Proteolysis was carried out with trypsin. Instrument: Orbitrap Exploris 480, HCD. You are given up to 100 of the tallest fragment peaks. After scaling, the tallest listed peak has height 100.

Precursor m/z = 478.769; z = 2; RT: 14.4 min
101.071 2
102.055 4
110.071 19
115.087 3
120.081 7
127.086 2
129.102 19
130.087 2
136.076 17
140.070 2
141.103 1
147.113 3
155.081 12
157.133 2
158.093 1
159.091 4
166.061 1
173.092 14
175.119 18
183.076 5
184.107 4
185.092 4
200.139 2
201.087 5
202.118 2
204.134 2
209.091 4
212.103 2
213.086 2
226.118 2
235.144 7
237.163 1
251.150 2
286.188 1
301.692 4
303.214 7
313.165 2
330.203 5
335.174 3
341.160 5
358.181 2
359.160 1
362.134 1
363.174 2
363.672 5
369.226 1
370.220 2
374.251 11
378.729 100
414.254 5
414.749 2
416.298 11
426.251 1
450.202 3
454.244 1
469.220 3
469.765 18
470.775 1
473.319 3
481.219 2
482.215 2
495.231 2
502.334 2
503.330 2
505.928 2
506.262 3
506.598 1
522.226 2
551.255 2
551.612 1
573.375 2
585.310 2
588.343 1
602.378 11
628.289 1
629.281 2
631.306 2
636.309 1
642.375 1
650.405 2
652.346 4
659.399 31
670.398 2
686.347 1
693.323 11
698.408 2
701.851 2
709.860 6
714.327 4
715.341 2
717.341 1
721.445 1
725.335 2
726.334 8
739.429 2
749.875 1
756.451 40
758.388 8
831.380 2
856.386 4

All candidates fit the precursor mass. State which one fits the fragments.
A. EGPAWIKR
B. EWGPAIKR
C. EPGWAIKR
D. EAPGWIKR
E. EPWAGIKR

Select D (EAPGWIKR). Matched b and y ions: 6 for A, 4 for B, 4 for C, 10 for D and 6 for E.

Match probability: 99%
Fragment matches: 378.729 y6++; 756.451 y6+; 659.399 y5+; 175.119 y1+; 469.765 precursor-H2O++; 173.092 a2+; 155.081 int(PG); 602.378 y4+; 416.298 y3+; 303.214 y2+; 341.160 int(PGW); 330.203 y5++; 201.087 b2+; 183.076 b2-H2O+; 159.091 immonium W; 102.055 a1+; 301.692 y4++; 226.118 int(APG); 739.429 y6-NH3+; 370.220 y6-NH3++; 127.086 int(PG-CO); 454.244 int(PGWI); 636.309 b6-H2O+; 642.375 y5-NH3+; 286.188 y2-NH3+; 158.093 y1-NH3+